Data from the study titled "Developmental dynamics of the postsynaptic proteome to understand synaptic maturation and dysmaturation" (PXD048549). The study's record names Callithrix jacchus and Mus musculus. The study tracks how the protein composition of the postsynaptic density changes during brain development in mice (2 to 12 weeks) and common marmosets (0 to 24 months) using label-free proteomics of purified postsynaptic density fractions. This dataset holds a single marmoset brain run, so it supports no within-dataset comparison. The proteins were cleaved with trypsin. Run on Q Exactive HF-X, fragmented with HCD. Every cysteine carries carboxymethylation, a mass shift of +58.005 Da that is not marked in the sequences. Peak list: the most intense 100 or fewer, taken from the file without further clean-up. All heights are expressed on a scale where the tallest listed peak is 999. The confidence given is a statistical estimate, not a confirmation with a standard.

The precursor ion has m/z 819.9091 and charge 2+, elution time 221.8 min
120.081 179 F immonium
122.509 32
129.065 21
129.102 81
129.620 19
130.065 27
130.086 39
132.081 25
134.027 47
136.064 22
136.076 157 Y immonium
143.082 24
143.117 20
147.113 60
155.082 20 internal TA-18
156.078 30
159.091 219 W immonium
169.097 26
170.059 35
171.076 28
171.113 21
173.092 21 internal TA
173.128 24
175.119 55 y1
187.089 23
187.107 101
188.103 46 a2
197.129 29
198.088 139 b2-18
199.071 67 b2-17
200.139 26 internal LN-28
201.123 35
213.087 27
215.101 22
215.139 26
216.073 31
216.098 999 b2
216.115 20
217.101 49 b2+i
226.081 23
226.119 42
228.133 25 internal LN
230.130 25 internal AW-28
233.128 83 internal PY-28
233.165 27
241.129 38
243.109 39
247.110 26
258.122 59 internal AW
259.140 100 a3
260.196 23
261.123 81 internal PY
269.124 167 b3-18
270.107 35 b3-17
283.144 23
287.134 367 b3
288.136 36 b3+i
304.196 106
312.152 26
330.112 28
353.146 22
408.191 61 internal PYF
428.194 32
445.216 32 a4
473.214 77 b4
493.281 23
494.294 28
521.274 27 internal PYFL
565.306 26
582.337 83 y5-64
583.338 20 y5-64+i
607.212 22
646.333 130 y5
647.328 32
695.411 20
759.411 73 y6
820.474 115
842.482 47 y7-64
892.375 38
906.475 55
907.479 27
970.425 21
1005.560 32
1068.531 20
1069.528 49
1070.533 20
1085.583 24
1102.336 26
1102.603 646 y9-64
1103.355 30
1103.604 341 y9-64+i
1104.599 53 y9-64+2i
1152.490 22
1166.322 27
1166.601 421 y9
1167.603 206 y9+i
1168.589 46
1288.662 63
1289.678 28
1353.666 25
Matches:
1. NTAWPYFLPM(+15.99)LNR - confident, 99%
Modifications: oxidation on M10
Formula: C77H111N19O19S
Calculated monoisotopic mass: 1637.8024 Da
Precursor mass error: +0.7 ppm
Cleavages seen: 6 of 12
Protein match: V-type proton ATPase subunit H (ATP6V1H, A0A8I3WAX9)
Residues: 168-180
Species: Callithrix jacchus
Order not fixed by the main ion series: N1-T2, P5-F7, P9-N12